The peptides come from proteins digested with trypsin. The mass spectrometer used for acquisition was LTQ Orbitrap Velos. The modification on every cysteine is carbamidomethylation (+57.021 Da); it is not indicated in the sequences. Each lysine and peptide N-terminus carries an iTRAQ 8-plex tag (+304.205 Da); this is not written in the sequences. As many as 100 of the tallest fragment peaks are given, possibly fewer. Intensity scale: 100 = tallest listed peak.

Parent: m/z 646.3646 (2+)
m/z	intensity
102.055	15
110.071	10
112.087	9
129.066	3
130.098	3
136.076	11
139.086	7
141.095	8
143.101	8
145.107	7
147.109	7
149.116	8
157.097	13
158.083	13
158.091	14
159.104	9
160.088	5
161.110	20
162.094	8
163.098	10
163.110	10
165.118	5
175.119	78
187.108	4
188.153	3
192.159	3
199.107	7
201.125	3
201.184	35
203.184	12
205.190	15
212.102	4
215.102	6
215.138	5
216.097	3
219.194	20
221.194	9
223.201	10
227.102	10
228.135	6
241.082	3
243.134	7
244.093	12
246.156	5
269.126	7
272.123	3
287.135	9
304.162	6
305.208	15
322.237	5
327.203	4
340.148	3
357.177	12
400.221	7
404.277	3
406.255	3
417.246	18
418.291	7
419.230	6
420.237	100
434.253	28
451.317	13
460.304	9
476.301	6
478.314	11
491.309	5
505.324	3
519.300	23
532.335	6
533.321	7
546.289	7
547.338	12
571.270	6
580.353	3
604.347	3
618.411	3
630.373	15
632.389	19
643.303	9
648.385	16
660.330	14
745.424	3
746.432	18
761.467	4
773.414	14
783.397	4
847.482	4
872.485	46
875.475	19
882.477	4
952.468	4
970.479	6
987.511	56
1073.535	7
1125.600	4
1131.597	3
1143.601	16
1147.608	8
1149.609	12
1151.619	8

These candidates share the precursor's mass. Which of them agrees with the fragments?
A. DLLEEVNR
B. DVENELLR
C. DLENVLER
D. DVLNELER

It is D, DVLNELER.

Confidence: very strong, 99%
Labelled peaks: 102.055 immonium E; 112.087 immonium R-NH3; 158.091 y1-NH3; 175.119 y1; 287.135 y2-NH3; 304.162 y2; 327.203 internal-VLN; 357.177 internal-LNE; 400.221 y3-NH3; 417.246 y3; 420.237 b1; 491.309 a2; 519.300 b2; 546.289 y4; 632.389 b3; 643.303 y5-NH3; 660.330 y5; 746.432 b4; 773.414 y6; 847.482 a5; 872.485 y7; 875.475 b5